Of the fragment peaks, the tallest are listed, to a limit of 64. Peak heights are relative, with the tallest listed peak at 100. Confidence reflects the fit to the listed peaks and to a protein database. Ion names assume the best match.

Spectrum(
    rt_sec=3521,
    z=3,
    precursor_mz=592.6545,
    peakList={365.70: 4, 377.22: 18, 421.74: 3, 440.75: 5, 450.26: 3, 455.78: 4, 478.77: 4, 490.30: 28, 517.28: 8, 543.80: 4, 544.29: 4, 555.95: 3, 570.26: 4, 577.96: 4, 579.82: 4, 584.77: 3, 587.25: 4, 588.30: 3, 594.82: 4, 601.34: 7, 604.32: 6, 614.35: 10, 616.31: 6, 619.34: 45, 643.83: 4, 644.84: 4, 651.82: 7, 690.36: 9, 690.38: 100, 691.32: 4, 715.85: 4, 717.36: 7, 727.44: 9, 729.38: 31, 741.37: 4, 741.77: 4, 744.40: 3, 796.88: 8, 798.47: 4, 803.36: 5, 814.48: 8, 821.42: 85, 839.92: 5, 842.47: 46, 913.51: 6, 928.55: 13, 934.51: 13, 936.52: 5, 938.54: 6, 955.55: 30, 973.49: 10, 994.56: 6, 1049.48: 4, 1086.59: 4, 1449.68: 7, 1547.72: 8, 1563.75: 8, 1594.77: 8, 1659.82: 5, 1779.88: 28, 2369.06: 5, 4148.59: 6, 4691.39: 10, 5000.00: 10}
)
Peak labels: 377.22 is y3 +TTR, 490.30 is y4 +I, 619.34 is y5 +E, 690.38 is y6 +A, 821.42 is y7 +M, 934.51 is y8 +L, 614.35 is b5, 729.38 is b6 +D, 842.47 is b7 +I, 421.74 is b7^2, 955.55 is b8 +L, 1086.59 is b9 +M, 543.80 is b9^2, 643.83 is b11^2 +AE, 601.34 is y5-H2O, 938.54 is b8-NH3
Proposed peptide: KKEIDDILMAEITTR
Conf.: 99%
Molecular formula: C76H134N20O26S
Calculated mass: 1774.9499 Da
Mass error: -4.6 ppm
Intensity explained: 60%
Bonds covered: 8 of 14
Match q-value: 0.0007
Measured neutral mass: 1774.942 Da
Order taken from the database: K1-D5, T13-R15

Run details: Sample organism: Adineta vaga. Conditions of this sample: material: whole animal soluble protein extract. Enzyme: trypsin. The mass spectrometer was timsTOF Pro.